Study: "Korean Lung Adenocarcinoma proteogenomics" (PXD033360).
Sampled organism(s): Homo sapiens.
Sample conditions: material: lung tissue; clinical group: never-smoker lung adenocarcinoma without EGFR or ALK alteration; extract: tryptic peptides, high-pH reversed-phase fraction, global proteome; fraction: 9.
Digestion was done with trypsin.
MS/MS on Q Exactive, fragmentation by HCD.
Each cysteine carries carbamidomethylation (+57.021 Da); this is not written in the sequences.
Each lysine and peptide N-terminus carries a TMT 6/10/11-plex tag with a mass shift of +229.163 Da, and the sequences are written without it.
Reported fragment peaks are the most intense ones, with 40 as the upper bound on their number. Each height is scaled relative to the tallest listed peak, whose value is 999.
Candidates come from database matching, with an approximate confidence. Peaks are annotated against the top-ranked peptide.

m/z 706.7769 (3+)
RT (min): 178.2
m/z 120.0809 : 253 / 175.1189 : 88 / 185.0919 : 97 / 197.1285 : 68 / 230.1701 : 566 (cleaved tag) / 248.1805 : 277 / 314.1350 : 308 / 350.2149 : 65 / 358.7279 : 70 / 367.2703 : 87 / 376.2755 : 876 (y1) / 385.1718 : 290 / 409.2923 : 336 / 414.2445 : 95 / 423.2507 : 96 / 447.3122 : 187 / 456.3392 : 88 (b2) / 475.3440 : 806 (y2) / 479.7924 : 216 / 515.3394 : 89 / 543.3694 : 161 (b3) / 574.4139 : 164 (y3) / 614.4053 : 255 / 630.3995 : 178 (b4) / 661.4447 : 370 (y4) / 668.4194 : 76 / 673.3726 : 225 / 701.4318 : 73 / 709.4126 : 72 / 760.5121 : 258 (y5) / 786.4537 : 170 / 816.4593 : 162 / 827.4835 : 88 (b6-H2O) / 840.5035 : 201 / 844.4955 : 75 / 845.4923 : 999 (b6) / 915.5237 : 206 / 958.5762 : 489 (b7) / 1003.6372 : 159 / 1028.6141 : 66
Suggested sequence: LLSSSQIITSVVSVVK - confident
Formula: C90[13C]8H174N20[15N]2O28
Precursor mass error: +0.6 ppm
Intensity explained: 54%
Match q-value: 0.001
Species: Homo sapiens
Observed mass: 2117.309 Da
Stretches of unproven order: L1-L2, S5-Q6, I8-V11